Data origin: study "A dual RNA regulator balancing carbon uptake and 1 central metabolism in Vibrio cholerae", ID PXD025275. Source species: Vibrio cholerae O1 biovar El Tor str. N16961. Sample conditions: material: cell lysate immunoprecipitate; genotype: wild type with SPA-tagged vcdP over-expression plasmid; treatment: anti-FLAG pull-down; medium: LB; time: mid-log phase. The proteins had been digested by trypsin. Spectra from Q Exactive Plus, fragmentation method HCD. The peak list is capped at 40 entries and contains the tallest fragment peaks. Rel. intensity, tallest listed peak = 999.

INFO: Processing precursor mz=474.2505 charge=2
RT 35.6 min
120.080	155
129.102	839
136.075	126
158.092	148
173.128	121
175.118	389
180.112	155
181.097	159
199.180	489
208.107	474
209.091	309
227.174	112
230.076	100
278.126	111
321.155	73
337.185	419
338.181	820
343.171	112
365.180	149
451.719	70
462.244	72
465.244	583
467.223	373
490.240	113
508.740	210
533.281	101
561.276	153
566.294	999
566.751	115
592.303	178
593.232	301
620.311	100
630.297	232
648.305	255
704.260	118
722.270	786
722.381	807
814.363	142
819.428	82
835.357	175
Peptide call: QPGVVEYR
Confidence in the match: 0.99
Chemical formula: C42H66N12O13
Monoisotopic mass: 946.4872 Da
Mass error: -0.8 ppm
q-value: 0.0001
Measured neutral mass: 946.486 Da
Order not fixed by the main ion series: G3-V4
Identified fragments:
mz,ion
136.075,imm Y
158.092,y_1-NH3+
175.118,y_1+
208.107,b_2-H2O+
209.091,b_2-NH3+
321.155,y_2-NH3+
338.181,y_2+
365.180,b_4-NH3+
465.244,precursor-H2O++
467.223,y_3+
566.294,y_4+
592.303,b_6-H2O+
722.381,y_6+
819.428,y_7+